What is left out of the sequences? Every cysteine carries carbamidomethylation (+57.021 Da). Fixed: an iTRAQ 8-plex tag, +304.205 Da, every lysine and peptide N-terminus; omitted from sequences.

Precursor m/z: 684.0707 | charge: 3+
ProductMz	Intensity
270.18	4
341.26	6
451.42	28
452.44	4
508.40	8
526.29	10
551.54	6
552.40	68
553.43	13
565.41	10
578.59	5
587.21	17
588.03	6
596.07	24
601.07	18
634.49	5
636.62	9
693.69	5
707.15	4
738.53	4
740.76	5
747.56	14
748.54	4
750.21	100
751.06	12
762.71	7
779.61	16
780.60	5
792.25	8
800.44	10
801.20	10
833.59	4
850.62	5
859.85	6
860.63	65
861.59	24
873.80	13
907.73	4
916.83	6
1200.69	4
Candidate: TVELLPDGAANLTK, probability 99%
Modified residues: only the fixed ones | Precursor error: -1.4 ppm | Matched intensity: 76% | Cleavages seen: 9 of 13 | Protein match: Coiled-coil domain-containing protein 22 (Ccdc22, P86182) | Protein positions: 389-402 | Measured neutral mass: 2049.190 Da | Residues whose order the peaks leave open: T1-E3, P6-G8
Peak identities: 451.42 y1; 552.40 y2; 779.61 y4; 850.62 y5; 596.07 y9++; 634.49 b3; 747.56 b4; 860.63 b5; 565.41 b8++; 1200.69 b9; 601.07 b9++; 636.62 b10++; 693.69 b11++; 750.21 b12++; 800.44 b13++; 833.59 y5-NH3; 452.44 y1 isotope; 553.43 y2 isotope; 748.54 b4 isotope; 780.60 y4 isotope; 861.59 b5 isotope

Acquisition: The sample analysed here came from Rattus rattus. Conditions of this sample: material: INS-1E insulinoma cells; strain: INS-1E. Proteolytic enzyme: trypsin. Peptides were fragmented with CID and the spectra were recorded on LTQ Orbitrap Velos. Fragment tolerance: 0.5 m/z.